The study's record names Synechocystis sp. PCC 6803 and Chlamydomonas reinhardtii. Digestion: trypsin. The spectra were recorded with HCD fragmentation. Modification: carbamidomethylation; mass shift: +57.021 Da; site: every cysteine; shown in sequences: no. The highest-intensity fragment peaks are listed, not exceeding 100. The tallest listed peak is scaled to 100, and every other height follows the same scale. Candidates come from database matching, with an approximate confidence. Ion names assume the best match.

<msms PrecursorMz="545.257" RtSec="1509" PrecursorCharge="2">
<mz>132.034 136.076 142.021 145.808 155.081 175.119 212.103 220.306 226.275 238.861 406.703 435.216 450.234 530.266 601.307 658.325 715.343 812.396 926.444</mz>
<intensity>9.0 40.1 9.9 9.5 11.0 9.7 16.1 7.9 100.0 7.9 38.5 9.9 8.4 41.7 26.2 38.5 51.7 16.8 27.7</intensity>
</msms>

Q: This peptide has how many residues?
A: The peptide has 12 residues.

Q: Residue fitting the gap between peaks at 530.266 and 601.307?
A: Taking the difference yields 71.041, in agreement with alanine (A), residue mass 71.037.

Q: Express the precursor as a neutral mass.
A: 1088.499 Da, obtained as 2 × (m/z − 1.00728).

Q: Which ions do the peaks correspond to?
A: 175.119 = y1 +R; 530.266 = y5; 601.307 = y6 +A; 658.325 = y7 +G; 715.343 = y8 +G; 812.396 = y9 +P; 406.703 = y9^2; 435.216 = y10^2 +G; 926.444 = y11 +G; 155.081 = int. GP; 212.103 = int. GGP; 136.076 = immonium Y

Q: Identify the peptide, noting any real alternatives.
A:
1. YGGPGGAGPSNR (99%)

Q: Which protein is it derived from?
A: Uncharacterized protein (CHLRE_12g511400v5, A0A2K3D2J1, Chlamydomonas reinhardtii), residues 95 to 106.

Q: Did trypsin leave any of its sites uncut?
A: No.